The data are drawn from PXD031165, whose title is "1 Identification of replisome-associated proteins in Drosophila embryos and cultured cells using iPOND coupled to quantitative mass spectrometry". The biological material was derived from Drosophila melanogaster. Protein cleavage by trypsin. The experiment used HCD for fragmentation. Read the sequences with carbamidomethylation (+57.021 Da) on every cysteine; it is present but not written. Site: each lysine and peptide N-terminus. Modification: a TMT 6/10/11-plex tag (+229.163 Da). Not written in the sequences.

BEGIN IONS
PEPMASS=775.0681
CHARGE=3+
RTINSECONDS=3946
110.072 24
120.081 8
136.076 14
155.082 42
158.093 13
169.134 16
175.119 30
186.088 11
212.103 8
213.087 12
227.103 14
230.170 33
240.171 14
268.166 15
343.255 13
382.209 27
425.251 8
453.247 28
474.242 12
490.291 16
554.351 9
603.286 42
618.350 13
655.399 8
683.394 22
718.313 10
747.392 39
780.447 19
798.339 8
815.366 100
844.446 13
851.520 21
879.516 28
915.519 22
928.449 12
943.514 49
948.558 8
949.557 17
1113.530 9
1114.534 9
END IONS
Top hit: LM[+15.9949]QEPVPGINAIPDENNAR - high
Formula: C96[13C]4H164N27[15N]O33S
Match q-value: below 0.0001
From protein: Ubiquitin-conjugating enzyme E2 N (ben, P35128)
Location: 15-33
Organism: Drosophila melanogaster
Marked peaks: 155.08 -> internal PG | 158.09 -> y_1-17 | 175.12 -> y_1 | 186.09 -> internal NA | 213.09 -> internal PD | 227.10 -> internal EP | 230.17 -> intact tag | 268.17 -> internal PGI | 343.26 -> b_1 | 382.21 -> internal PGIN | 453.25 -> internal PGINA | 474.24 -> y_4 | 490.29 -> b_2 | 554.35 -> b_3-64 | 603.29 -> y_5 | 618.35 -> b_3 | 683.39 -> b_4-64 | 718.31 -> y_6 | 747.39 -> b_4 | 780.45 -> b_5-64 | 798.34 -> y_7-17 | 815.37 -> y_7 | 844.45 -> b_5 | 879.52 -> b_6-64 | 915.52 -> a_6 | 928.45 -> y_8 | 943.51 -> b_6 | 1113.53 -> y_10 | 1114.53 -> y_10+i